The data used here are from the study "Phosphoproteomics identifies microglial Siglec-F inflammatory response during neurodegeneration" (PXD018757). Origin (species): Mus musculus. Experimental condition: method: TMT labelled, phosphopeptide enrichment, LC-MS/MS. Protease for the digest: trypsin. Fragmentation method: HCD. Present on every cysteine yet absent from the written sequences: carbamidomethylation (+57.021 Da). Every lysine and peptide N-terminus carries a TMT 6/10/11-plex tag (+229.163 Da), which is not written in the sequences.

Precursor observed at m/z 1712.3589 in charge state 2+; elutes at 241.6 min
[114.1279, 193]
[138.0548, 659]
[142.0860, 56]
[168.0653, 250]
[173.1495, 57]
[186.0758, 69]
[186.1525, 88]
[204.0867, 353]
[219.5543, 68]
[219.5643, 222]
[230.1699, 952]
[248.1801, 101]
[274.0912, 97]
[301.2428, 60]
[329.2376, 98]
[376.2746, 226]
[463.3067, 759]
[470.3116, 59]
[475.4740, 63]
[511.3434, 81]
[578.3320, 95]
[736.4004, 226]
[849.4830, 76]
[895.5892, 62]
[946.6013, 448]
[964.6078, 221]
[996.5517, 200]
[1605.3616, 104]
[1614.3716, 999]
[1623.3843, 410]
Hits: {"VLSPLRS[Phospho]PPLLGSES[Phospho]PYEDFLSADSK isolated at M+1": "35%", "VLSPLRS[Phospho]PPLLGS[Phospho]ESPYEDFLSADSK isolated at M+1": "20%", "VLS[Phospho]PLRSPPLLGSES[Phospho]PYEDFLSADSK isolated at M+1": "10%", "VLS[Phospho]PLRSPPLLGS[Phospho]ESPYEDFLSADSK isolated at M+1": "5%"}
Same sequence; the site is what is uncertain.
Fragment assignments, taking the likeliest candidate:
376.2746: y(1)
463.3067: y(2)
578.3320: y(3)
736.4004: y(5)
849.4830: y(6)
996.5517: y(7)
329.2376: b(1)
895.5892: b(6)
511.3434: b(3)-H2O
964.6078: b(7)-H3PO4
301.2428: a(1)
230.1699: tag ion